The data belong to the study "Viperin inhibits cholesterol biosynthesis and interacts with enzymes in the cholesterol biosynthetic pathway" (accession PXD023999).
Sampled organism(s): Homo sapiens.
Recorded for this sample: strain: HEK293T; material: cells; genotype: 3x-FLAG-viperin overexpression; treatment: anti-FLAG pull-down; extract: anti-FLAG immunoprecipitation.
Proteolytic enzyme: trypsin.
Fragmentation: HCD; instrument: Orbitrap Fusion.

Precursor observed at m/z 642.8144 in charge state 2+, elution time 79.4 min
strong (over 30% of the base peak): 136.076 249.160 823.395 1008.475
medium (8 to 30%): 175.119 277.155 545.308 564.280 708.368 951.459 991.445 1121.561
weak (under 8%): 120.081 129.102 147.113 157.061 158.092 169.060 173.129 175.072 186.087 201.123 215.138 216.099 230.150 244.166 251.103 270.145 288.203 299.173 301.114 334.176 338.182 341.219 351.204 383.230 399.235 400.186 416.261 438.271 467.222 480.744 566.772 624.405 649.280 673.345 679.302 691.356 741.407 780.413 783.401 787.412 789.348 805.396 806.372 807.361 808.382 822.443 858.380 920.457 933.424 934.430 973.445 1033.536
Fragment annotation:
- y_1 +R, 175.119
- y_2 +L, 288.203
- y_3 +Q, 416.261
- y_4 +E, 545.308
- y_5 +Y, 708.368
- y_6 +D, 823.395
- y_7 +Q, 951.459
- y_8 +G, 1008.475
- y_9 +L, 1121.561
- b_2 +YL, 277.155
- b_3 +G, 334.176
- y_1-NH3, 158.092
- y_3-NH3, 399.235
- y_6-NH3, 806.372
- y_7-NH3, 934.430
- y_7-H2O 2+, 467.222
- y_8-NH3, 991.445
- a_2, 249.160
- int GQ, 186.087
- int LGQ, 299.173
- int GQD, 301.114
- imm. Y, 136.076
Possible peptides: {"YLGQDYEQLR": "very high, 99%"}
Formula: C57H85N15O19
Precursor error: -0.3 ppm
Cleavages seen: 9 of 9
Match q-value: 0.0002
Protein: Calpain-1 catalytic subunit (CAPN1, P07384)
Order not shown by the fragments: none